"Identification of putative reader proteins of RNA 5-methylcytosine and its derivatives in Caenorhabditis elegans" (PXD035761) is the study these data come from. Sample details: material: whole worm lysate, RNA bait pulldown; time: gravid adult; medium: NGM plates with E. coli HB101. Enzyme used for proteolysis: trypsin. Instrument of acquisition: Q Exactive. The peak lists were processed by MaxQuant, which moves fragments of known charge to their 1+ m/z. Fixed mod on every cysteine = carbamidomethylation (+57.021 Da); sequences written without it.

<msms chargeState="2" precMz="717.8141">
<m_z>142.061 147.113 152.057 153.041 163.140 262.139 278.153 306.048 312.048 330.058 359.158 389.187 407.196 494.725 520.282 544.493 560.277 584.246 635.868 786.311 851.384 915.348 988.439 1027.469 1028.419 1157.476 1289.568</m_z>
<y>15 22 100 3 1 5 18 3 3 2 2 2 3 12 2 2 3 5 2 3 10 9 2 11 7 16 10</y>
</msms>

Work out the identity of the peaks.
147.113	y(1)
278.153	y(2)
389.187	y(3)-H2O
407.196	y(3)
494.725	y(8)²⁺
520.282	y(4)
584.246	b(5)
786.311	b(7)
851.384	y(7)
915.348	b(8)
988.439	y(8)
1157.476	b(10)

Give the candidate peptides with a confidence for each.
[Gln->pyro-Glu]-QATYHSDEIEMK (confidence 0.99)

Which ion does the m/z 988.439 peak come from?
The ion at m/z 988.439 is y(8), corresponding to the last 8 residues (HSDEIEMK), charge 1+.